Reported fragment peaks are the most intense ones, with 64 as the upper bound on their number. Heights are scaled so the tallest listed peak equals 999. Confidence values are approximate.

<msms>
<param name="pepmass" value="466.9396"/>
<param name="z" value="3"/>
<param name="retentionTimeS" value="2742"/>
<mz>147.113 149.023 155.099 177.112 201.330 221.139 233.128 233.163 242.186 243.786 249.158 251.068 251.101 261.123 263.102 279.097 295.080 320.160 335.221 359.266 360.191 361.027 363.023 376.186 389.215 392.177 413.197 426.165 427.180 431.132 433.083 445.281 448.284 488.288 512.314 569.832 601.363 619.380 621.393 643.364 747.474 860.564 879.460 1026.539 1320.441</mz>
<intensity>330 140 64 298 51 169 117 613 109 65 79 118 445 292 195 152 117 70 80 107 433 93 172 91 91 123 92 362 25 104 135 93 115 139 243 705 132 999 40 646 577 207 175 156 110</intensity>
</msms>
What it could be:
* LFDYLKPYVLK (near certain)
Chemical formula: C71H107N13O16; Precursor error: +0.8 ppm; Explained intensity: 71%; Cleavages seen: 8 of 10; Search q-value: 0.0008; From protein: At5g27820 (At5g27820, Q8LDK5); Taxon: Arabidopsis thaliana; Residues the ladder does not order: P7-Y8, V9-L10
Fragment annotation: {"147.113": "y1", "359.266": "y3", "619.380": "y5", "747.474": "y6", "860.564": "y7", "512.314": "y8^2", "569.832": "y9^2", "643.364": "y10^2", "376.186": "b3", "242.186": "y2-18", "233.163": "a2", "233.128": "PY-28 internal", "251.101": "DY-28 internal", "261.123": "PY internal", "263.102": "FD internal", "279.097": "DY internal", "360.191": "PYV internal", "389.215": "KPY internal", "426.165": "FDY internal", "488.288": "KPYV internal"}

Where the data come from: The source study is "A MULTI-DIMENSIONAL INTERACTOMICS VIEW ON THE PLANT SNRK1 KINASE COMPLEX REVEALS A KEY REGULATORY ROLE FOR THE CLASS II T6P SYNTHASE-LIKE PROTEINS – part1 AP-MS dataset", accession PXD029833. Organism of origin: Arabidopsis thaliana. The study maps the protein interaction landscape of the plant SnRK1 kinase complex in Arabidopsis. This part holds affinity purification–mass spectrometry runs of GSrhino-tagged SnRK1 subunits and interactors, expressed in cell cultures or seedlings, with some experiments using DSP cross-linking or digitonin. Digestion: trypsin.